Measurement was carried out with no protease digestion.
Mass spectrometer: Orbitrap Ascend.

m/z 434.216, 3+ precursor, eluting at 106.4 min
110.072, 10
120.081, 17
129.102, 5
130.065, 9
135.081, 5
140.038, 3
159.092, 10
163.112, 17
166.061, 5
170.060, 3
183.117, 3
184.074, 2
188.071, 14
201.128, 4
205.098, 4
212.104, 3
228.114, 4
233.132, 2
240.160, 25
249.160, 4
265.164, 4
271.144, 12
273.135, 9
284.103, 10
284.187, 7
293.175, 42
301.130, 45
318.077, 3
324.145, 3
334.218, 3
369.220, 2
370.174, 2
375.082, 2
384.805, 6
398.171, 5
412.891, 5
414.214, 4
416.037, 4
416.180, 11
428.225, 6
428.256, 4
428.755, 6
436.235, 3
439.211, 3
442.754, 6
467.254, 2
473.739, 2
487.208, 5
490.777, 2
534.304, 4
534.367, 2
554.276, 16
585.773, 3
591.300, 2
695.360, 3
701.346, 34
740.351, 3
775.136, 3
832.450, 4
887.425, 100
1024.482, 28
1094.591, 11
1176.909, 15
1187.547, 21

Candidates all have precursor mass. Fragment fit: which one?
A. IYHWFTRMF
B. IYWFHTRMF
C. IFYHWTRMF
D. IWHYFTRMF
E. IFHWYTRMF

Pick A, IYHWFTRMF. Matching the b and y ions to the spectrum gives 6 for A, 3 for B, 4 for C, 3 for D and 2 for E.

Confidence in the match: 0.99
Assigned peaks: 110.07 imm(H), 120.08 imm(F), 159.09 imm(W), 249.16 a2, 273.14 YH-CO internal, 301.13 YH internal, 324.15 HW internal, 414.21 b3, 487.21 YHW internal, 554.28 y4, 701.35 y5, 887.43 y6, 1024.48 y7, 1187.55 y8